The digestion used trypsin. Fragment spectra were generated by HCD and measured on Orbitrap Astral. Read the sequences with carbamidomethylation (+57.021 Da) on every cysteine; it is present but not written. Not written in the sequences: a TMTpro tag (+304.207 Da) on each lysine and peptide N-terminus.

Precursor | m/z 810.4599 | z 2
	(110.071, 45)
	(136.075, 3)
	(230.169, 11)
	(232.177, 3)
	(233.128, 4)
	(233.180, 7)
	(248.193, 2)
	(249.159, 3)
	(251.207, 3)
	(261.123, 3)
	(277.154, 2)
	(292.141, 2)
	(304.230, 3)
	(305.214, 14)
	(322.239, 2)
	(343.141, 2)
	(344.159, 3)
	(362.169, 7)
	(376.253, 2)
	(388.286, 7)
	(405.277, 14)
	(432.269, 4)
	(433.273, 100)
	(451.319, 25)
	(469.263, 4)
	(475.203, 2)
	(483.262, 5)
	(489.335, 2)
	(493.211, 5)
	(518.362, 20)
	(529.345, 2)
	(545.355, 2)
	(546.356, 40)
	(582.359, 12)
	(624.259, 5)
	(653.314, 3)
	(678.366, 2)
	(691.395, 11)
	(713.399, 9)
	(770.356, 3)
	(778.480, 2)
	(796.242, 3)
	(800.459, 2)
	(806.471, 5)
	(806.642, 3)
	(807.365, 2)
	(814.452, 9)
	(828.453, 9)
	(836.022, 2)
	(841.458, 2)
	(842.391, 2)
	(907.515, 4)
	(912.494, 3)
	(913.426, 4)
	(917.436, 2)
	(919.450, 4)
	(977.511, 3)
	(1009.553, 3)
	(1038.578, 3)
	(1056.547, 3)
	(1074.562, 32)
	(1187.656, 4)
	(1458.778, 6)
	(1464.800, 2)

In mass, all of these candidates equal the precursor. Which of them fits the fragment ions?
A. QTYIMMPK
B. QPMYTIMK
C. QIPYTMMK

It's C: QIPYTMMK.

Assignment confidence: 0.99
Fragment assignments: b1 (433.27), b2 (546.36), y6 (1074.56), y1 (451.32), a2 (518.36), a1 (405.28), tag ion (305.21), y2 (582.36), y4 (814.45), y3 (713.40), internal PYT (362.17), internal PYTM (493.21), b4 (806.47), y7 (1187.66), b5 (907.52), internal PY-CO (233.13), internal PY (261.12), imm(Y) (136.08), y6-H2O (1056.55), y5 (977.51), internal PYT-H2O (344.16), a4 (778.48)